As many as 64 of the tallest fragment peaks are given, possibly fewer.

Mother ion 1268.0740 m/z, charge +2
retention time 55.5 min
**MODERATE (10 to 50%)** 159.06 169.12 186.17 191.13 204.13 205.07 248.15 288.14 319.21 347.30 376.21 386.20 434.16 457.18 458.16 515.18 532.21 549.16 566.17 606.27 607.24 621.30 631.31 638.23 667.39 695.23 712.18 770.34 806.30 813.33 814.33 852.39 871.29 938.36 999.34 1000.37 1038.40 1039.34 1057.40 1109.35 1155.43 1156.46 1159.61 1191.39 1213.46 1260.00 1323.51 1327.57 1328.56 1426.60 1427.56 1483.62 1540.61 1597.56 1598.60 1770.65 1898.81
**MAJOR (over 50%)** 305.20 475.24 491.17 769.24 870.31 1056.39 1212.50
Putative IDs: no confident match

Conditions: Species: Plasmodium berghei ANKA. Co-immunoprecipitation from purified gametocytes, on-bead trypsin digestion; nanoLC (Easy nLC1200) ESI-MS/MS on Orbitrap Fusion Lumos, data-dependent acquisition, MS1 at 120000 resolution, 3 s cycle. The sample: strain: ANKA; material: purified gametocytes; extract: co-immunoprecipitation, on-bead trypsin digest. Digestion of the proteins employed trypsin. Mass spectrometer: Orbitrap Fusion Lumos. Fragment tolerance: 0.5 m/z.